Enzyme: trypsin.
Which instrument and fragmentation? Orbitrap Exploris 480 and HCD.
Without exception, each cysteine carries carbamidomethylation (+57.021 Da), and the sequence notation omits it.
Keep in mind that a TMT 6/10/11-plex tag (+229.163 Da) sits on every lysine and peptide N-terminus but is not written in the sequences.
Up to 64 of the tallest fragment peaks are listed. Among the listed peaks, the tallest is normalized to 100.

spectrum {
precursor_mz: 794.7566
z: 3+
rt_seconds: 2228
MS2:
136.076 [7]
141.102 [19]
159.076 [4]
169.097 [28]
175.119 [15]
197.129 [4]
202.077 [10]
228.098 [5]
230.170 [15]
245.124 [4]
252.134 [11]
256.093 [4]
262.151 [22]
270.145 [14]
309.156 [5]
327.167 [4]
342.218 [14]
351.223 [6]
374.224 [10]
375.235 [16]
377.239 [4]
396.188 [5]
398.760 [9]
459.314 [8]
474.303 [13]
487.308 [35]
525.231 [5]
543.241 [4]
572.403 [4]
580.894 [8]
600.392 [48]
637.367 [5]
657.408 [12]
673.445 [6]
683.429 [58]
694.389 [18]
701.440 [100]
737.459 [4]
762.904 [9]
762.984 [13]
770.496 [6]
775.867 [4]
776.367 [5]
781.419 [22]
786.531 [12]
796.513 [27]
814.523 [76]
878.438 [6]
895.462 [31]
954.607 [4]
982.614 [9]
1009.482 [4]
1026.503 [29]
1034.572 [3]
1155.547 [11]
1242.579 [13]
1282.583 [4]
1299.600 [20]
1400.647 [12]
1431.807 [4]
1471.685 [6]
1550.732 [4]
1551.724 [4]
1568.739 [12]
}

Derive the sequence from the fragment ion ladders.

The precursor m/z of 794.7566 at charge 3+ translates to a neutral mass of 2381.248 Da.

y ions: C-terminus first, starting mass water plus a proton (19.018):
y1 175.119: +156.101 = R
y2 262.151: +87.032 = S
y3 375.235: +113.084 = L/I
y4 474.303: +99.068 = V
y5 637.367: +163.064 = Y
y6 694.389: +57.022 = G
y7 781.419: +87.030 = S
y8 895.462: +114.043 = N
y9 1026.503: +131.041 = M
y10 1155.547: +129.044 = E
y11 1242.579: +87.032 = S
y12 1299.600: +57.021 = G
y13 1400.647: +101.047 = T
y14 1471.685: +71.038 = A
y15 1568.739: +97.054 = P
What remains between the final y ion and the whole peptide (MH+)? 813.52 = a stretch of undetermined residues

b series from the N-terminal end, starting value H+ (1.007):
b2 374.224: +373.217 = possibly G + S, after taking off the terminal +229.16 (order not shown)
b3 487.308: +113.084 = L/I
b4 600.392: +113.084 = L/I
b5 701.440: +101.048 = T
b6 814.523: +113.083 = L/I
b8 982.614: +168.091 = possibly A + P (order not shown)

So far the sequence reads [373.217]LLTLPATGSEMNSGYVLSR, with masses in place of the unread parts. L is written for L/I.

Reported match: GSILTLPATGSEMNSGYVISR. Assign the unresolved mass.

Gap 373.217 -> (+229.16)-GS (373.216)
Whole peptide: calculated 2381.246 Da, measured 2381.248.

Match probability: 99%
Annotated peaks:
- imm. Y, 136.08
- int. PA-CO, 141.10
- int. TG, 159.08
- int. PA, 169.10
- y1, 175.12
- tag ion, 230.17
- y2-NH3, 245.12
- int. PAT-H2O, 252.13
- y2, 262.15
- int. PAT, 270.15
- int. PATG, 327.17
- b2, 374.22
- y3, 375.24
- a3, 459.31
- y4, 474.30
- b3, 487.31
- int. PATGSE, 543.24
- b4, 600.39
- y5, 637.37
- a5, 673.45
- b5-H2O, 683.43
- y6, 694.39
- b5, 701.44
- y15-H2O++, 775.87
- y15-H2O++ 13C, 776.37
- y7, 781.42
- a6, 786.53
- b6-H2O, 796.51
- b6, 814.52
- y8-NH3, 878.44
- y8, 895.46
- b8, 982.61
- y9-NH3, 1009.48
- y9, 1026.50
- y10, 1155.55
- y11, 1242.58
- y12-NH3, 1282.58
- y12, 1299.60
- y13, 1400.65
- y14, 1471.69
- y15-H2O, 1550.73
- y15-NH3, 1551.72
- y15, 1568.74